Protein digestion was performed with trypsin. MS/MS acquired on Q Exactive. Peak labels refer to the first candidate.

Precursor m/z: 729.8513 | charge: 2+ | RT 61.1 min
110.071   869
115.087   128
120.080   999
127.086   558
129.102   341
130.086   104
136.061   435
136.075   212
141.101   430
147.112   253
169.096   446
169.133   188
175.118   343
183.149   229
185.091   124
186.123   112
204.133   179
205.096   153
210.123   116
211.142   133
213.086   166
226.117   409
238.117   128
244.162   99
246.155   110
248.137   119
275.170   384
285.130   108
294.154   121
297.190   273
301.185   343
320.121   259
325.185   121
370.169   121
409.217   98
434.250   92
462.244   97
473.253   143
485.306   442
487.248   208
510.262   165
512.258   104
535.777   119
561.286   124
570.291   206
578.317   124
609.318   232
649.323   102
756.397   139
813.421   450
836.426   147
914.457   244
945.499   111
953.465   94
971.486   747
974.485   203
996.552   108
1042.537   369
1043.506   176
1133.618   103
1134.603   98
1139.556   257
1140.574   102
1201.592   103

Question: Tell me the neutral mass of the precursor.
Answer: Multiplying (m/z − 1.00728) by 2 gives a neutral mass of 1457.688 Da.

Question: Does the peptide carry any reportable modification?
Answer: No modification to report.

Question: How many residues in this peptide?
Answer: The peptide is 14 residues long.

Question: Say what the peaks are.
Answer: y1+ +R (175.118), y2+ +A (246.155), y3+ +Y (409.217), y4+ +T (510.262), y6+ +FV (756.397), y7+ +G (813.421), y8+ +T (914.457), y9+ +G (971.486), y10+ +A (1042.537), y11++ +P (570.291), b2+ +FG (205.096), b3+ +D (320.121), y9-H2O+ (953.465), y11-H2O++ (561.286), int PAG (226.117), imm. F (120.080), imm. Y (136.075)

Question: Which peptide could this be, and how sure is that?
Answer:
#1 FGDPAGTGFVTYAR (prob. 0.99)

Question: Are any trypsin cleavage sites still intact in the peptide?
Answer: No site was missed.

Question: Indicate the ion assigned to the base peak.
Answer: The m/z 120.080 peak is imm. F, meaning the immonium ion of phenylalanine.